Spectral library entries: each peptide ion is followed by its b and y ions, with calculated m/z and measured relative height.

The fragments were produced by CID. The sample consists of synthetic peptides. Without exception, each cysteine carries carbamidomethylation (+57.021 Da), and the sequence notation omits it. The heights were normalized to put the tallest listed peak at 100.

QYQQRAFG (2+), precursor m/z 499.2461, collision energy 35
223.108 45 y2
292.129 18 b2
388.196 18 b6²⁺
420.188 9 b3
450.246 36 y4
461.730 100 b7²⁺
578.305 45 y5
706.363 36 y6
775.385 27 b6

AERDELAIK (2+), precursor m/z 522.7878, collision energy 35
260.197 14 y2
331.234 7 y3
357.188 3 b3
357.674 1 b6²⁺
393.193 7 b7²⁺
422.748 27 y7²⁺
444.318 19 y4
472.215 20 b4
487.269 2 y8²⁺
573.361 16 y5
601.258 23 b5
688.388 4 y6
714.342 18 b6
785.379 99 b7
898.463 100 b8

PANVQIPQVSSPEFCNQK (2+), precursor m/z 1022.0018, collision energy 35
382.208 4 b4
510.267 6 b5
549.245 2 y4
623.351 21 b6
696.313 3 y5
831.401 1 y14²⁺
848.462 2 b8
922.409 10 y7
947.531 6 b9
1009.441 5 y8
1096.473 15 y9
1121.595 3 b11
1195.541 4 y10
1347.690 2 b13
1420.653 100 y12
1494.759 1 b14
1533.737 10 y13
1661.795 4 y14

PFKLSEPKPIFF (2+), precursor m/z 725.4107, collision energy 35
245.128 6 b2
313.155 16 y2
373.223 9 b3
374.723 1 y6²⁺
486.307 22 b4
523.292 18 y4
539.303 1 y9²⁺
569.337 14 b10²⁺
573.340 11 b5
603.350 26 y10²⁺
642.871 100 b11²⁺
651.386 10 y5
676.884 6 y11²⁺
702.382 49 b6
748.439 38 y6
799.435 4 b7
877.482 7 y7
927.530 13 b8
964.514 29 y8
1024.583 1 b9
1077.598 20 y9
1137.667 15 b10
1205.693 6 y10
1284.735 2 b11

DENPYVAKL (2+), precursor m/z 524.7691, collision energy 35
215.655 2 y4²⁺
245.077 38 b2
260.197 32 y2
297.186 2 y5²⁺
331.234 50 y3
345.713 7 y6²⁺
359.120 44 b3
402.734 32 y7²⁺
430.302 19 y4
456.173 2 b4
459.222 30 b8²⁺
467.256 3 y8²⁺
593.366 7 y5
619.236 10 b5
690.419 100 y6
718.304 43 b6
789.341 54 b7
804.461 76 y7
917.436 17 b8
933.504 1 y8

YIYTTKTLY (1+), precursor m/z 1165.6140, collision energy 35
440.218 3 b3
524.308 8 y4
541.266 5 b4
625.356 8 y5
642.313 9 b5
726.403 5 y6
770.408 17 b6
871.456 62 b7
889.467 10 y7
984.540 100 b8
1002.551 2 y8

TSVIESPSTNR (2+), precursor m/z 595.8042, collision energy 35
175.119 1 y1
189.087 2 b2
288.155 22 b3
289.162 3 y2
401.239 24 b4
452.230 5 y8²⁺
477.242 4 y4
501.764 32 y9²⁺
530.282 34 b5
545.280 3 y10²⁺
574.294 57 y5
617.314 16 b6
661.326 100 y6
714.367 2 b7
790.369 97 y7
801.399 1 b8
902.447 2 b9
903.453 58 y8
1002.521 10 y9
1016.490 2 b10